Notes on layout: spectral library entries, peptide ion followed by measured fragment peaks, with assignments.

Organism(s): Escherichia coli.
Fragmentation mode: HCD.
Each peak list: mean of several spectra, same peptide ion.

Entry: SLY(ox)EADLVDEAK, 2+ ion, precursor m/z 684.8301
101.071 65
102.055 87 Imm-E
104.053 48
110.071 244
112.087 36
116.071 41
120.081 150
129.102 501 y1-H2O
130.086 128 y1-NH3
135.044 39
136.076 186 Imm-Y
143.118 46
147.113 224 y1
152.071 318
155.082 38
157.134 36
158.092 45
162.055 58
171.113 56
173.092 39
173.129 999 a2
175.119 235
183.149 33
185.092 41
185.165 39
187.145 44
197.129 39
199.072 38
199.108 42
200.140 36 y2-H2O
201.087 35
201.124 214 b2
215.140 44
217.082 35
217.134 66
218.150 130 y2
227.103 48
229.118 57
243.134 43
245.077 82
245.129 53
247.075 81
251.151 43
255.146 34
281.113 73
298.104 55
300.156 65 ADL internal
309.108 107
329.182 84 y3-H2O
342.177 73
347.194 65 y3
359.029 39
411.186 36
429.199 43 EADL internal
462.220 171 y4
474.231 373
495.173 81 Y(ox)EAD internal
561.289 92 y5
565.299 224
674.375 61 y6
789.402 51 y7
860.438 80 y8
989.481 59 y9
1168.547 38 y10
Estimated confidence: 0.99

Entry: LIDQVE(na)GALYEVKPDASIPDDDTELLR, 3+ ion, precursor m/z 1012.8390
101.071 84 Imm-Q
110.071 107
120.081 87
129.102 523
130.087 68
133.062 65
136.076 163 Imm-Y
147.114 73
175.119 376 y1
183.114 59 SI-H2O internal
185.092 173 PD-CO internal
199.181 693 a2
200.141 54
201.125 75 SI internal
213.087 164 PD internal
213.161 52
227.176 316 b2
242.151 51 GAL internal
244.093 270 DQ internal
284.126 116 PDA internal
288.205 82 y2
342.203 169 b3
343.161 108 DQV internal
353.147 164
357.180 141 IDQ internal
359.230 122
371.156 139 PDAS internal
401.289 110 y3
443.145 87 PDDD internal
470.265 98 b4
631.377 365 y5
746.408 266 y6
848.401 64 b8
861.431 267 y7
961.505 87 b9
976.467 93 y8
981.517 79
1073.511 999 y9
1124.549 69 b10
1139.574 69
1170.076 107
1186.613 50 y10
1187.600 54 y10 13C
1225.602 162 y22-H2O++
1226.622 91
1234.608 95 y22++
1253.610 222 b11
1255.614 147 y11-H2O
1266.645 61
1273.639 126 y11
1284.637 110
1324.689 117 a12
1344.661 204 y12
1348.667 60
1352.696 72 b12
1367.696 59
1369.713 128
1405.688 131 y25++
1480.771 148 b13
1481.792 97 b13 13C
1482.772 73 b13 13C2
1538.760 42 y14-H2O
1556.744 307 y14
1558.770 89
Estimated confidence: 0.99

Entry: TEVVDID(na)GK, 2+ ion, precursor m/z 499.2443
101.071 81
102.055 129 Imm-E
110.071 273
120.081 94
129.102 436 y1-H2O
130.087 203 y1-NH3
136.076 450
140.071 241
141.066 78
147.113 268 y1
153.103 60
158.093 63
159.077 231
168.066 144
171.150 68
175.119 168
185.092 226
186.124 91 y2-H2O
187.072 132
201.124 105
203.103 999 a2
204.135 376 y2
226.117 67
231.098 828 b2
245.095 69
265.117 72
266.126 63
319.162 162
326.135 65
330.168 103 b3
336.155 66
341.144 186 y3
367.120 62
377.655 64
384.150 71
424.200 72
450.218 85
454.228 335 y4
465.197 209 VDID(na) internal
468.207 71
482.148 100
492.280 71
516.193 73
522.208 151
540.229 96
564.265 386
566.244 166
569.255 131 y5
581.230 77
621.273 63
624.327 69
639.297 228
650.305 73
668.324 316 y6
693.305 140
694.317 66
705.367 63
749.378 68 y7-H2O
752.429 99
767.391 506 y7
768.407 117 y7 13C
794.349 100 b7
835.465 160
896.433 161 y8
Estimated confidence: 0.99

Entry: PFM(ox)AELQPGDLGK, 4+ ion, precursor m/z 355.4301
101.071 105 Imm-Q
110.071 400
120.081 287 Imm-F
129.102 170 y1-H2O
130.065 144
130.086 91 y1-NH3
132.081 48
147.113 147 y1
159.092 646
170.061 36
171.149 89
175.119 77
186.126 81 y2-H2O
199.145 37
201.087 43 AE internal
203.086 48
203.119 38
204.135 340 y2
216.099 50
217.134 812 a2
233.166 86
245.129 689 b2
251.122 56
258.162 110
270.107 145 PGD internal
279.118 51
314.172 39 AEL internal
317.219 194 y3
332.127 92
376.169 210
383.192 99 PGDL internal
398.219 114
402.092 78
418.273 50
432.247 49 y4
440.215 64 PGDLG internal
445.211 60
447.207 103
458.227 44
489.268 40 y5
497.165 43
515.175 62
568.312 74 y6-H2O
576.249 133
586.320 999 y6
665.835 40
684.992 40
689.326 67
696.370 52 y7-H2O
697.357 139 y7-NH3
702.362 207
714.386 52 y7
817.399 51
827.466 94 y8
877.434 67
956.498 72 y9
977.459 63
1026.480 59
1027.543 138 y10
1040.989 37
1083.526 46
1104.520 39
1158.583 114
1305.661 52
Estimated confidence: 0.99